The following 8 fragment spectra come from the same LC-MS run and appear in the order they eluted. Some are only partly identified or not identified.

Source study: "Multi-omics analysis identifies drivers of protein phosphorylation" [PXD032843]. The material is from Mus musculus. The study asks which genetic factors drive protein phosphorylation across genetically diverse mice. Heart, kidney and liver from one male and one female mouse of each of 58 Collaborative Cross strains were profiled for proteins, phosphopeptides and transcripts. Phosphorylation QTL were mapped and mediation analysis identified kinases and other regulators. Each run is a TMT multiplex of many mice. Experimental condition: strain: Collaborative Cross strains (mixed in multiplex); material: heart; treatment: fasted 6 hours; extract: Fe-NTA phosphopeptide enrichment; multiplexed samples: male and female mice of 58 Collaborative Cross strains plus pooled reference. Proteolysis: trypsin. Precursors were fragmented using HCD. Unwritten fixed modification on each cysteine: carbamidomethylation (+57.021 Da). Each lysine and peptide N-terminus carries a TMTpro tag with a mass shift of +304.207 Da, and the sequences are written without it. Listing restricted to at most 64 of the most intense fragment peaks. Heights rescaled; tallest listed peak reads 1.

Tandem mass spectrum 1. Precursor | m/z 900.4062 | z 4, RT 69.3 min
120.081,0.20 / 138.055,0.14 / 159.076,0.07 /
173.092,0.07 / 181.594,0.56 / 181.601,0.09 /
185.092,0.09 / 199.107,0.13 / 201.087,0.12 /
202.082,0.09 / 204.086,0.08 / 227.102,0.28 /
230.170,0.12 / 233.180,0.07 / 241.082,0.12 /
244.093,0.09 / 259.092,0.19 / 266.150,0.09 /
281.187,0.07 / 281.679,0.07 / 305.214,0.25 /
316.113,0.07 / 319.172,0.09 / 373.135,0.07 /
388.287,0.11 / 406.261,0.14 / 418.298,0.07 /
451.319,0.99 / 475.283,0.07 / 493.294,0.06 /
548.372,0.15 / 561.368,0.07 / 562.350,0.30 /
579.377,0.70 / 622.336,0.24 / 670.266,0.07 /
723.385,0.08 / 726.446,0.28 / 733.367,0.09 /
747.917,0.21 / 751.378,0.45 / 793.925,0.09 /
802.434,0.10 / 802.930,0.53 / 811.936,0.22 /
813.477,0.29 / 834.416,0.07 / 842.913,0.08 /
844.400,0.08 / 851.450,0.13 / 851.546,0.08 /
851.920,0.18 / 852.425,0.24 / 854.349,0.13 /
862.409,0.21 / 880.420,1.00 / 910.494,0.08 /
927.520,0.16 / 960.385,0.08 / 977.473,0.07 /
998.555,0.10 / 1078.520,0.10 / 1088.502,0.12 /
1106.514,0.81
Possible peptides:
* TSEEEPEPS(+79.97)VSENEEVDAEEANSFQK [55%]
* TSEEEPEPSVS(+79.97)ENEEVDAEEANSFQK [45%]
The fragments leave the site open.
Fragment matches, taking the likeliest candidate: b5 880.420, y1 451.319, b7 1106.514, y2 579.377, b4 751.378, y2-NH3 562.350, y4 813.477, internal-EP 227.102, y3 726.446, tag ion 305.214, b3 622.336, a5 852.425, b5-H2O 862.409, imm F 120.081, internal-EE 259.092, y5 927.520, b1 406.261, internal-EP-CO 199.107, internal-AE 201.087, b7-H2O 1088.502, internal-EE-H2O 241.082, y6 998.555, a7 1078.520, internal-EN 244.093, b4-H2O 733.367, internal-NS 202.082, a4 723.385, y5-NH3 910.494, y2-H2O 561.368, b2-H2O 475.283, y2-NH3²⁺ 281.679, internal-AE-CO 173.092, b6 977.473, internal-ENE 373.135, internal-DAE 316.113, b2 493.294

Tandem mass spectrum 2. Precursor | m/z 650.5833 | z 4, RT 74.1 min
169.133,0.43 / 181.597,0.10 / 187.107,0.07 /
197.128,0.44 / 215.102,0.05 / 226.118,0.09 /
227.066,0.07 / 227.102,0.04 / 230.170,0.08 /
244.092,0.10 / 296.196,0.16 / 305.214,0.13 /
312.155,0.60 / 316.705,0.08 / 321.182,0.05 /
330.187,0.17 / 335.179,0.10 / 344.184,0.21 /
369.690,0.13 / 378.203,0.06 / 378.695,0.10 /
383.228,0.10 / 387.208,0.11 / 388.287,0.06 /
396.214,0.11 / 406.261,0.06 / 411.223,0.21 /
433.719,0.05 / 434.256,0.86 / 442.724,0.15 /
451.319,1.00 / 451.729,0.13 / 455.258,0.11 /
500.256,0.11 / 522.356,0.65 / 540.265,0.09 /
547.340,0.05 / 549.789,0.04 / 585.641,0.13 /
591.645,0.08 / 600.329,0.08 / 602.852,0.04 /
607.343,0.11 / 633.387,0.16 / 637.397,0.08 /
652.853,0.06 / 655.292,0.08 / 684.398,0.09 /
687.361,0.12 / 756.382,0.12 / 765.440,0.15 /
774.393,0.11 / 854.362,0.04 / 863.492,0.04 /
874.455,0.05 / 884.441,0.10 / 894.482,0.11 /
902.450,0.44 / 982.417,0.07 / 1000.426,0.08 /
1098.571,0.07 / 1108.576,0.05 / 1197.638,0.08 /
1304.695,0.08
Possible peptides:
* EPS(+79.97)SSQPVVPVDVEDQAK [75%]
* EPSS(+79.97)SQPVVPVDVEDQAK [25%]
The fragments leave the site open.
Fragment matches, taking the likeliest candidate: y1 451.319, b1 434.256, y2 522.356, internal-PVD 312.155, internal-PV 197.128, b6-H3PO4 902.450, internal-PV-CO 169.133, internal-VPVD 411.223, y3-NH3 633.387, internal-PVV 296.196, y4 765.440, tag ion 305.214, b4-H3PO4 687.361, y5 894.482, internal-PVVPVD 607.343, b5-H3PO4 774.393, y4²⁺ 383.228, internal-DQ 244.092, internal-PVDVE 540.265, internal-QP 226.118, internal-PVDVED 655.292, b3-H3PO4 600.329, y9 1304.695, b9-H3PO4 1197.638, b6 1000.426, b6-H2O 982.417, internal-VD-CO 187.107, b8-H3PO4 1098.571, a1 406.261, y9²⁺ 652.853, y7 1108.576, internal-VD 215.102, b5-H2O 854.362

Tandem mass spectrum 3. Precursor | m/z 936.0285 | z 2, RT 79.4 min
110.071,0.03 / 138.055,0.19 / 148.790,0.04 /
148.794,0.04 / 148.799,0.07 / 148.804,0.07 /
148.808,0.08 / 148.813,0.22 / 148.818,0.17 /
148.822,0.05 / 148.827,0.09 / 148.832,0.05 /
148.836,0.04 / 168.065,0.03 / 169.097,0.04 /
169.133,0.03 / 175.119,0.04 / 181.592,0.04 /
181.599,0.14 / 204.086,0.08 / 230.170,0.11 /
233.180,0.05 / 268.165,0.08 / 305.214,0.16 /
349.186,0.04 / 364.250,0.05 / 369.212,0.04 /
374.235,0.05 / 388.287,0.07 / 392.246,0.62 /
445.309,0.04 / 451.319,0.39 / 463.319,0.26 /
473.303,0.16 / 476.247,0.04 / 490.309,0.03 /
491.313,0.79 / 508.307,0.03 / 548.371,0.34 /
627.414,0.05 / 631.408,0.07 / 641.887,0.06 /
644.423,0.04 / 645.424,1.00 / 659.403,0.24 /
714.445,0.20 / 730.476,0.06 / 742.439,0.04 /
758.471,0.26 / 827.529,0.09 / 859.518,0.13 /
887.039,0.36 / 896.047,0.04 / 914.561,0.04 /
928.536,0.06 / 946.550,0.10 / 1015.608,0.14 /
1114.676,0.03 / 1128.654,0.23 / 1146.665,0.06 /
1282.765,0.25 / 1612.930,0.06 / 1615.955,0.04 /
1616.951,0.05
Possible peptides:
* SVPAVTSLS(+79.97)PPK [99%]
Fragment matches: y3 645.424, b2 491.313, b1 392.246, y1 451.319, precursor-H3PO4²⁺ 887.039, y2 548.371, b5 758.471, a2 463.319, y10-H3PO4 1282.765, b4 659.403, b9-H3PO4 1128.654, y4-H3PO4 714.445, tag ion 305.214, b2-H2O 473.303, y7-H3PO4 1015.608, b6 859.518, b7 946.550, y5-H3PO4 827.529, internal-VPA 268.165, a4 631.408, a5 730.476, b7-H2O 928.536, y10-H3PO4²⁺ 641.887, y3-H2O 627.414, a1 364.250, y6-H3PO4 914.561, internal-PAVT 369.212, internal-PA 169.097, y8-H3PO4 1114.676, y7-H3PO4²⁺ 508.307

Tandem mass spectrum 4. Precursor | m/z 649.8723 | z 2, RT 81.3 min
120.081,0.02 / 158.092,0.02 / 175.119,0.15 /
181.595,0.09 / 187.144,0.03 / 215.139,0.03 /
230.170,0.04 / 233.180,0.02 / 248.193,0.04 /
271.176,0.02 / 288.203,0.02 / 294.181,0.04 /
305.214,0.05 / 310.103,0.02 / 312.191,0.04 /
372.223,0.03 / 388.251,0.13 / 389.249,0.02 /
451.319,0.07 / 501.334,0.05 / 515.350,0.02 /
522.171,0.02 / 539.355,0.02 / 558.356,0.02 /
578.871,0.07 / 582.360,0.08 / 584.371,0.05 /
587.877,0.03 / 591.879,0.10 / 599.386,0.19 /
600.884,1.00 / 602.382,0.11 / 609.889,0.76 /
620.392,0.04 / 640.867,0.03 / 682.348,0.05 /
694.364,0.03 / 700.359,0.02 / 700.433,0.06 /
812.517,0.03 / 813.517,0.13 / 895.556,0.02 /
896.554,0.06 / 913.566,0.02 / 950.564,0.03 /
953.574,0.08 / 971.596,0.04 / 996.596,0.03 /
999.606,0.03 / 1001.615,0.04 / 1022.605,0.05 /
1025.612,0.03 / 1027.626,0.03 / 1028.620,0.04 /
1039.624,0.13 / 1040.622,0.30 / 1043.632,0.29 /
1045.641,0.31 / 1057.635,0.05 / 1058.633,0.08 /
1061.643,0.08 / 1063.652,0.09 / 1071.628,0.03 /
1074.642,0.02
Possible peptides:
* T(+79.97)LTPLTLR [99%]
Fragment matches: precursor-H3PO4²⁺ 600.884, y5 599.386, y1 175.119, y7 813.517, b3-H3PO4 602.382, y5-NH3 582.360, y6 700.433, b3-H2O 682.348, tag ion 305.214, b2-H3PO4 501.334, internal-LTP-H2O 294.181, internal-LTP 312.191, y3-NH3 372.223, precursor-H2O²⁺ 640.867, b5-H3PO4 812.517, y2 288.203, b6-H3PO4 913.566, y1-NH3 158.092, y2-NH3 271.176, b3 700.359, y3 389.249

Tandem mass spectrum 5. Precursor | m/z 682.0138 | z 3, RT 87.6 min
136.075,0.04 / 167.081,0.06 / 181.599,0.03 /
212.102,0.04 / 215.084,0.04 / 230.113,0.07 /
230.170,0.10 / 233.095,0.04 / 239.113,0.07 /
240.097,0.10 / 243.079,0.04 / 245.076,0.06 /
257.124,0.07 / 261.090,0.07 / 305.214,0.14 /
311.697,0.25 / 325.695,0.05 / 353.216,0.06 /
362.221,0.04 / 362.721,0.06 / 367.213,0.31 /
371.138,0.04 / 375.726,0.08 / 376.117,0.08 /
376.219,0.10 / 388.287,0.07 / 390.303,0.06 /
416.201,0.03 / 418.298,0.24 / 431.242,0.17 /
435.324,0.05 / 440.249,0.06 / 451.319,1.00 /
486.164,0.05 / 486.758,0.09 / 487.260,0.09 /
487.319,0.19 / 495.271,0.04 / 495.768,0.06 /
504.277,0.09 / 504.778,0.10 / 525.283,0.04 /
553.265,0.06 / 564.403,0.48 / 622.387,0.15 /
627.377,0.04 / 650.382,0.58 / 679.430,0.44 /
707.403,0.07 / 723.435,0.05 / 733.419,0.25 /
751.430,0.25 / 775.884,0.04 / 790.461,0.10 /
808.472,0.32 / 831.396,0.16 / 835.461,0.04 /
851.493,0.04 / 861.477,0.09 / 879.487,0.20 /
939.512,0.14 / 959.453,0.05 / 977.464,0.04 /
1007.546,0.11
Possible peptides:
* LS(+79.97)YTQQMEDLK [99%]
Fragment matches: y1 451.319, b3-H3PO4 650.382, y2 564.403, y3 679.430, y4 808.472, b4-H3PO4 751.430, b1 418.298, b5-H3PO4 879.487, b2-H3PO4 487.319, b4-H2O 831.396, tag ion 305.214, y5 939.512, b6-H3PO4 1007.546, y4-H2O 790.461, internal-MED 376.117, internal-TQ 230.113, internal-QQ 257.124, internal-ME 261.090, a1 390.303, internal-ED 245.076, b5-H2O 959.453, b5 977.464, internal-TQ-H2O 212.102, internal-ME-CO 233.095, internal-ME-H2O 243.079, y6-H2O²⁺ 525.283, imm Y 136.075

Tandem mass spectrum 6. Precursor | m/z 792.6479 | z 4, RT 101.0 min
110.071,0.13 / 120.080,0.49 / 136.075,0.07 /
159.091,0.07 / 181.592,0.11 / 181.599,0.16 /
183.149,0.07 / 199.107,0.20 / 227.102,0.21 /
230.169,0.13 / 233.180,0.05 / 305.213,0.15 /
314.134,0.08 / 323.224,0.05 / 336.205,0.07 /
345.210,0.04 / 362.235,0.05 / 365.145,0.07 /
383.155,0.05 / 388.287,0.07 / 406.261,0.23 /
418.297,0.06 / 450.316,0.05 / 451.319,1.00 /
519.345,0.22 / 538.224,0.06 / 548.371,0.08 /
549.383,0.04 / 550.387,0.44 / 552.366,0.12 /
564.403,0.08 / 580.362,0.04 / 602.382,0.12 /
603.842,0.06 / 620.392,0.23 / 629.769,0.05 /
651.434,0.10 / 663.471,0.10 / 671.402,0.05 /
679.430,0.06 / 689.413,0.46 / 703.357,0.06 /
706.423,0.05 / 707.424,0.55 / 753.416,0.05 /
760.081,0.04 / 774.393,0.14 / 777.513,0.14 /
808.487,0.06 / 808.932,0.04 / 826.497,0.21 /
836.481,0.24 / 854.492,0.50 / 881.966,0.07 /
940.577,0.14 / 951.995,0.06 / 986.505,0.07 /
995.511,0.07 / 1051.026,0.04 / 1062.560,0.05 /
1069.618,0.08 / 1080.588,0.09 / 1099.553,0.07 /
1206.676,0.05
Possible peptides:
* TLTSFPESS(+79.97)AEQALDHEYNLVK [75%]
* TLTSFPES(+79.97)SAEQALDHEYNLVK [20%]
The fragments leave the site open.
Fragment matches, taking the likeliest candidate: y1 451.319, b4 707.424, b5 854.492, imm F 120.080, b4-H2O 689.413, y2 550.387, b5-H2O 836.481, b1 406.261, b3 620.392, b2 519.345, internal-PE 227.102, a5 826.497, internal-PE-CO 199.107, tag ion 305.213, y5 940.577, y4 777.513, imm H 110.071, b3-H2O 602.382, y3 663.471, b7 1080.588, y6 1069.618, internal-PES 314.134, y12²⁺ 881.966, y15-H3PO4²⁺ 995.511, imm Y 136.075, a4 679.430, y7²⁺ 603.842, y14-H3PO4²⁺ 951.995, y7 1206.676, y10²⁺ 753.416, y11-NH3²⁺ 808.932

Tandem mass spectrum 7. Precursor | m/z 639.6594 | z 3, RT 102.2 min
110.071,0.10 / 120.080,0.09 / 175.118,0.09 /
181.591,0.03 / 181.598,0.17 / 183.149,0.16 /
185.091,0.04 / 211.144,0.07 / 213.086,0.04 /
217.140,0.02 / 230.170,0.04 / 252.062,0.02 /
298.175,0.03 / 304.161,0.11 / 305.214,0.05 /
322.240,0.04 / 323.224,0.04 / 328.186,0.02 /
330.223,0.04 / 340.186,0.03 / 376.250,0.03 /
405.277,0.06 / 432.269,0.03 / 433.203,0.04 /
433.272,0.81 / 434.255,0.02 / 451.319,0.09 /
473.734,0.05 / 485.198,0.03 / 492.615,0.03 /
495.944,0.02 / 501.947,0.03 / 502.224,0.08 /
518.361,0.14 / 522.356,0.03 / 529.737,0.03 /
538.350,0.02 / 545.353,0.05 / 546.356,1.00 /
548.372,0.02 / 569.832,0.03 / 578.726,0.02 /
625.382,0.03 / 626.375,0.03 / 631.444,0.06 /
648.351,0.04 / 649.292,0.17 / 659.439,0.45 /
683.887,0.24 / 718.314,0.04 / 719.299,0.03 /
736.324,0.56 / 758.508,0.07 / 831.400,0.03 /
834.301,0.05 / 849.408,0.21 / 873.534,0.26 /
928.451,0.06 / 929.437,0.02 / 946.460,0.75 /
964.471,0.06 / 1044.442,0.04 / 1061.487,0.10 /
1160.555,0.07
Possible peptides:
* QIIVDPLSFS(+79.97)EER [99%]
Fragment matches: b2 546.356, b1 433.272, y8-H3PO4 946.460, y6-H3PO4 736.324, b3 659.439, b5 873.534, y7-H3PO4 849.408, y5-H3PO4 649.292, internal-PL-CO 183.149, a2 518.361, y2 304.161, y9-H3PO4 1061.487, imm F 120.080, y1 175.118, y4-H3PO4 502.224, internal-PL 211.144, y10-H3PO4 1160.555, b4 758.508, a1 405.277, a3 631.444, tag ion 305.214, y6 834.301, y8-H3PO4²⁺ 473.734, y8 1044.442, y3 433.203, internal-DP-CO 185.091, internal-DP 213.086, internal-PLS 298.175, internal-IVD 328.186

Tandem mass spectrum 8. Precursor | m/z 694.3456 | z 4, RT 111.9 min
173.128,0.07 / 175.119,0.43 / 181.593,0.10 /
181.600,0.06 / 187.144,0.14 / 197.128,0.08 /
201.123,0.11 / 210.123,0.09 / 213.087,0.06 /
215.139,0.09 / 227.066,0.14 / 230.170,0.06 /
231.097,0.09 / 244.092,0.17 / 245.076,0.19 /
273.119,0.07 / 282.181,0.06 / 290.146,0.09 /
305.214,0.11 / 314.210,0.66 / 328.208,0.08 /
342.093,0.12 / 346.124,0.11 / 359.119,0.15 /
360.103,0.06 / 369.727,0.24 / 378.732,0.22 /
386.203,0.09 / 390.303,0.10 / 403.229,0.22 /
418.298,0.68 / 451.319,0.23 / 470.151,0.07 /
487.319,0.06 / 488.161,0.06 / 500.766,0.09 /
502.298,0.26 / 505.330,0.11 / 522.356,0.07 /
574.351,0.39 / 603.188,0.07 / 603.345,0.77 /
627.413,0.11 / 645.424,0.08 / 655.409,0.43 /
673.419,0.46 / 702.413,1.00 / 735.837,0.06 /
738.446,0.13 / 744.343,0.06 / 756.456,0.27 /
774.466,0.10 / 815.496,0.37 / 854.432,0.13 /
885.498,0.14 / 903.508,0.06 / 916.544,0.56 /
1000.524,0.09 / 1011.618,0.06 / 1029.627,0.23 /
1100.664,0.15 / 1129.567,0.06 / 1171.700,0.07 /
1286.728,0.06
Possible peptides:
* LSS(+79.97)VTEDEDQDAALTIVTVLDR [90%]
* LS(+79.97)SVTEDEDQDAALTIVTVLDR [5%]
The fragments leave the site open.
Fragment matches, taking the likeliest candidate: y6 702.413, y5 603.345, b1 418.298, y8 916.544, b4-H3PO4 673.419, y1 175.119, b3-H3PO4 574.351, y7 815.496, y4 502.298, y9 1029.627, y3 403.229, internal-ED 245.076, internal-DQ 244.092, internal-DQD 359.119, y10 1100.664, internal-ED-H2O 227.066, internal-LT-CO 187.144, b5-H2O 854.432, internal-DED-H2O 342.093, internal-TED 346.124, tag ion 305.214, b2 505.330, internal-VT 201.123, b5-H3PO4 774.466, a1 390.303, internal-LT 215.139, y3-NH3 386.203, internal-TE 231.097, y2 290.146, internal-LT-H2O 197.128, internal-VT-CO 173.128, y2-NH3 273.119, y11 1171.700, internal-DED 360.103, b2-H2O 487.319, y12 1286.728, y9-H2O 1011.618, b6-H3PO4 903.508, internal-DEDQ 488.161, internal-TE-H2O 213.087